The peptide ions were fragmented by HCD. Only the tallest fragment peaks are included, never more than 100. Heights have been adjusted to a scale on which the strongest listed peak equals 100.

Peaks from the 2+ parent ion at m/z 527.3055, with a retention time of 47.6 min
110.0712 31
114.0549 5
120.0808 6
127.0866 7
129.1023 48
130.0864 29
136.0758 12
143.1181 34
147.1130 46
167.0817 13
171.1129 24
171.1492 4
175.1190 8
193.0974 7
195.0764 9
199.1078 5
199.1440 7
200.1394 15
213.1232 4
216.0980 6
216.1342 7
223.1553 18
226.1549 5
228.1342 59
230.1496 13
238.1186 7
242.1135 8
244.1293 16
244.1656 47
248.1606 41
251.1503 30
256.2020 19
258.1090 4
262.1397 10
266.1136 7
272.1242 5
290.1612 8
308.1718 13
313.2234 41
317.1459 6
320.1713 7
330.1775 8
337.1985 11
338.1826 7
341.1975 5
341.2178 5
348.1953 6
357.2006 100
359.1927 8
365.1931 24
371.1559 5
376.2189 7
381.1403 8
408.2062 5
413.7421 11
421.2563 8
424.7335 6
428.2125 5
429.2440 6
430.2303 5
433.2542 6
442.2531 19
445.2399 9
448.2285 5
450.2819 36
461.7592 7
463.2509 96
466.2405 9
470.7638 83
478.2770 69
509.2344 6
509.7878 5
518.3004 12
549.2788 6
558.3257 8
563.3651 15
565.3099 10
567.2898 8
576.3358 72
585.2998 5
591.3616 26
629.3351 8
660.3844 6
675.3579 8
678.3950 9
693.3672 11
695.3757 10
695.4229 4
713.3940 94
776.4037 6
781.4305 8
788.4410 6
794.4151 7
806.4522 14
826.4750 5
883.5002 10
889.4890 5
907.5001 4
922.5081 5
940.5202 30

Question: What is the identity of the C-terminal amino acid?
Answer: Lysine, K.

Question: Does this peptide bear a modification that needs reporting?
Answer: None to report.

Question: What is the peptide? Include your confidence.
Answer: LGGIHISQTK
Est. probability: 99%
Alternative assignments: n/a

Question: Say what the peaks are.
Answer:
ion	m/z
H immonium	110.0712
y1-H2O	129.1023
y1-NH3	130.0864
a2	143.1181
y1	147.1130
b2	171.1129
a3	200.1394
internal-SQ	216.0980
internal-IH-CO	223.1553
b3	228.1342
y2-H2O	230.1496
y2	248.1606
internal-IH	251.1503
internal-GIH	308.1718
a4	313.2234
internal-SQT	317.1459
internal-HIS-H2O	320.1713
internal-HIS	338.1826
b4	341.2178
y6-H2O++	348.1953
y6++	357.2006
y3-NH3	359.1927
internal-GGIH	365.1931
y3	376.2189
y7++	413.7421
internal-GIHI	421.2563
internal-ISQT	430.2303
y8++	442.2531
y4-H2O	445.2399
a5	450.2819
y9-H2O++	461.7592
y4	463.2509
internal-HISQ	466.2405
y9++	470.7638
b5	478.2770
prec-H2O++	518.3004
y5-H2O	558.3257
a6	563.3651
y5	576.3358
b6	591.3616
b7-H2O	660.3844
b7	678.3950
y6	713.3940
b8-H2O	788.4410
b8	806.4522
y7	826.4750
y8	883.5002
b9-H2O	889.4890
b9	907.5001
y9-H2O	922.5081
y9	940.5202